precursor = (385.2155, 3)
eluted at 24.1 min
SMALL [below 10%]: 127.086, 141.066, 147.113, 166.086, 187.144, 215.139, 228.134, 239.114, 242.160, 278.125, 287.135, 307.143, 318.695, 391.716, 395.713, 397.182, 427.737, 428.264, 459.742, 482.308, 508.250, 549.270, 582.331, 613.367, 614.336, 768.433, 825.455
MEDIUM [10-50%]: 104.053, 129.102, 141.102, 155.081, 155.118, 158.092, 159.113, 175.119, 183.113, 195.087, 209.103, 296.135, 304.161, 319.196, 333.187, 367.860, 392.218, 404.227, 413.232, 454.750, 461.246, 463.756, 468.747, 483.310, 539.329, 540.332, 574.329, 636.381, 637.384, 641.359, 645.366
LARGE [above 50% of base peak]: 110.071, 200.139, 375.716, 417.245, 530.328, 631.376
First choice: NITGHTLLER (99%)
Formula: C49H84N16O16 | Precursor mass error: -0.4 ppm | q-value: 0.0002 | From protein: Malonate--CoA ligase ACSF3, mitochondrial (ACSF3, Q4G176) | Measured neutral mass: 1152.625 Da | Residues the ladder does not order: N1-I2
Labelled peaks: imm. H = 110.071, y1-NH3 = 158.092, y1 = 175.119, internal-IT-CO = 187.144, internal-GH = 195.087, a2 = 200.139, internal-IT = 215.139, b2 = 228.134, internal-HT = 239.114, internal-TGH-H2O = 278.125, y2-NH3 = 287.135, internal-TGH = 296.135, y2 = 304.161, y6-H2O²⁺ = 375.716, internal-TGHT = 397.182, y7-H2O²⁺ = 404.227, y7²⁺ = 413.232, y3 = 417.245, y8-H2O²⁺ = 454.750, y8²⁺ = 463.756, y4 = 530.328, y5-H2O = 613.367, y5 = 631.376, y6 = 768.433, y7 = 825.455

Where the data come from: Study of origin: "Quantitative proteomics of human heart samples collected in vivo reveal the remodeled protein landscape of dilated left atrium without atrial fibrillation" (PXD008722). This one is from Homo sapiens. The sample: material: right atrium biopsy; clinical group: mitral valve regurgitation; fraction: 11. Proteolysis was carried out with trypsin. The peptide ions were fragmented by HCD; the mass spectrometer was Q Exactive.